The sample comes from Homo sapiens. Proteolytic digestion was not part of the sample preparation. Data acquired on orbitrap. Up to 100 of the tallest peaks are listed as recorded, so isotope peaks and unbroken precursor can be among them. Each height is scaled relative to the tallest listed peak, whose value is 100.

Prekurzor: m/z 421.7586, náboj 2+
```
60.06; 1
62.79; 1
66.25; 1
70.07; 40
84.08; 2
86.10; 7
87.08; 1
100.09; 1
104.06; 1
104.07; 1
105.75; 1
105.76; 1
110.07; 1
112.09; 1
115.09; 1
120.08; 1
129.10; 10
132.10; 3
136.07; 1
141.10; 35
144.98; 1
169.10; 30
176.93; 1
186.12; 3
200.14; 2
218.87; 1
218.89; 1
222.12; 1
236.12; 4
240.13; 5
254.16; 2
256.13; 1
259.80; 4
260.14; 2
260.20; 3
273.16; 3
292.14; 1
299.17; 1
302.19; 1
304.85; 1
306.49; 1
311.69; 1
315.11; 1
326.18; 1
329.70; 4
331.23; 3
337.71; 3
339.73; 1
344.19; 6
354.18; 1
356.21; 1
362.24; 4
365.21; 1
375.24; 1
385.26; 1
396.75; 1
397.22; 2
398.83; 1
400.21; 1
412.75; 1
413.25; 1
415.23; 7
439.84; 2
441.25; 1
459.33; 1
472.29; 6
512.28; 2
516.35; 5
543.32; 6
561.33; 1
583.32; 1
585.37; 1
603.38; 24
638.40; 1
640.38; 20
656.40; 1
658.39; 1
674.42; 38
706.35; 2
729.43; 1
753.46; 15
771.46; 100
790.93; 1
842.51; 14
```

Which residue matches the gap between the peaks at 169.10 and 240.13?
Peak-to-peak difference 71.03; matches alanine (A), residue mass 71.04.

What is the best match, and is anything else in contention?
APASGKAKL - 99%

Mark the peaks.
mz,ion
132.10,y1
260.20,y2
331.23,y3
459.33,y4
516.35,y5
603.38,y6
302.19,y6++
674.42,y7
337.71,y7++
169.10,b2
240.13,b3
512.28,b6
583.32,b7
356.21,b8++
585.37,y6-H2O
656.40,y7-H2O
753.46,y8-H2O
222.12,b3-H2O
141.10,a2
412.75,precursor-H2O++
413.25,precursor-NH3++
842.51,precursor
186.12,internal-GK
200.14,internal-KA
256.13,internal-PAS
273.16,internal-SGK
344.19,internal-ASGK
385.26,internal-GKAK
441.25,internal-PASGK
70.07,Imm-P
84.08,Imm-K-NH3
86.10,Imm-L/I

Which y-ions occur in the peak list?
y1, y2, y3, y4, y5, y6 and y7.

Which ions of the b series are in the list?
b2, b3, b6, b7 and b8.

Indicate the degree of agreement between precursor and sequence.
The m/z should be 421.7584 in theory, so the error is +0.6 ppm.

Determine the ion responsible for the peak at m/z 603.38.
m/z 603.38 is assigned as y6, that is, the last 6 residues (SGKAKL), charge 1+.